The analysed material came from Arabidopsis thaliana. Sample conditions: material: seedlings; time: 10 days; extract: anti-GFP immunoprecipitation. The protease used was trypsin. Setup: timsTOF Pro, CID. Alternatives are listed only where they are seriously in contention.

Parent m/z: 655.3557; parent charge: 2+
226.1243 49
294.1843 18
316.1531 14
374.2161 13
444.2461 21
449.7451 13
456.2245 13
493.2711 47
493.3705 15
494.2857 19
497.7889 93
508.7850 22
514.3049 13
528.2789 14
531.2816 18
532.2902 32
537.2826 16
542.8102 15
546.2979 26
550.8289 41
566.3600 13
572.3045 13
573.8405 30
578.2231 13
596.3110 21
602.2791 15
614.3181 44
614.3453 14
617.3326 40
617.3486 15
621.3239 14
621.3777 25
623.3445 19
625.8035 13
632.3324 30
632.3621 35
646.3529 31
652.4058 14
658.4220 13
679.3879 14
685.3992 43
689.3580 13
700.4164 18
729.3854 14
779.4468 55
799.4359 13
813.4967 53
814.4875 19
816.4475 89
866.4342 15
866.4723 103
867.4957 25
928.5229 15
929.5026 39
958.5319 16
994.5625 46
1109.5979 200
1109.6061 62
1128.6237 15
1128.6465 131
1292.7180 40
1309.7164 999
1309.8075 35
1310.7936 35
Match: TVDKSTGKPTLY
Assignment confidence: 99%
Elemental formula: C58H96N14O20; Theoretical neutral mass: 1308.6925 Da; Error: +3.3 ppm; Explained intensity: 59%; Backbone bonds with an ion: 8 of 11; Specificity: one end was not made by the enzyme; Residues the ladder does not order: T1-V2, P9-L11
Peak assignments: 316.1531: b3+, 444.2461: b4+, 493.2711: y4+, 497.7889: y9++, 531.2816: b5+, 546.2979: y10-H2O++, 614.3181: b6-H2O+, 621.3777: y5+, 632.3324: b6+, 646.3529: precursor-H2O++, 689.3580: b7+, 779.4468: y7+, 799.4359: b8-H2O+, 866.4723: y8+, 994.5625: y9+, 1109.5979: y10+, 1128.6237: b11+, 1309.7164: precursor+